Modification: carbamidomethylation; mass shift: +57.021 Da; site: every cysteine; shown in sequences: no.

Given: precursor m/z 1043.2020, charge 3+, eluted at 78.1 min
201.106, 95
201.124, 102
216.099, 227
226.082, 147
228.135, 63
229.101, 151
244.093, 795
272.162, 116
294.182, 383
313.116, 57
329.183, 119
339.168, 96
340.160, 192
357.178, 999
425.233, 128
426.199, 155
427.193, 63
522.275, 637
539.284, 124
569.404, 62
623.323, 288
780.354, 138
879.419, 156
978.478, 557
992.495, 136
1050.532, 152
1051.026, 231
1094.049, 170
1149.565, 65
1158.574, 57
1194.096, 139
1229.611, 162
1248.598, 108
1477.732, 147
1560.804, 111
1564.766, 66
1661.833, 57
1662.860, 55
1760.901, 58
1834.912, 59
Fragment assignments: 294.182: y2; 522.275: y4; 623.323: y5; 1248.598: y11; 1560.804: y14; 1661.833: y15; 1760.901: y16; 1051.026: y19++; 1158.574: y21++; 1194.096: y22++; 1229.611: y23++; 244.093: b2; 357.178: b3; 1149.565: y21-H2O++; 226.082: b2-H2O; 339.168: b3-H2O; 539.284: b5-H2O; 216.099: a2; 329.183: a3; 201.106: PM-CO internal; 201.124: LS internal; 228.135: QV internal; 229.101: PM internal; 272.162: SLA internal
Best candidate: NELLSLAAQSPDQVTGVRPNGLEDTPMFK, probable, 90%
Modified residues: none; Chemical formula: C135H219N37O46S; Calculated mass: 3126.5656 Da; Precursor mass error: +5.9 ppm; Explained intensity: 70%; Bond coverage: 13 of 28

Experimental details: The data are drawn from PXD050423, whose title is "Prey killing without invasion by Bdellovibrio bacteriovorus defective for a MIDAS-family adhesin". Proteomics of empty E. coli prey bdelloplasts left after predation by a Bdellovibrio bacteriovorus mutant lacking the MIDAS adhesin gene bd0875. The aim was to show that predator proteins secreted during failed invasion remain in the dead prey. A single enriched sample was analysed. Sample conditions: organism: Escherichia coli prey with Bdellovibrio bacteriovorus predator; strain: B. bacteriovorus HD100 Δbd0875 on E. coli S17-1; material: empty bdelloplasts enriched by Percoll gradient; genotype: predator deletion of bd0875 (MIDAS adhesin). Digestion protease: trypsin. MS instrument: Q Exactive | fragmentation: HCD.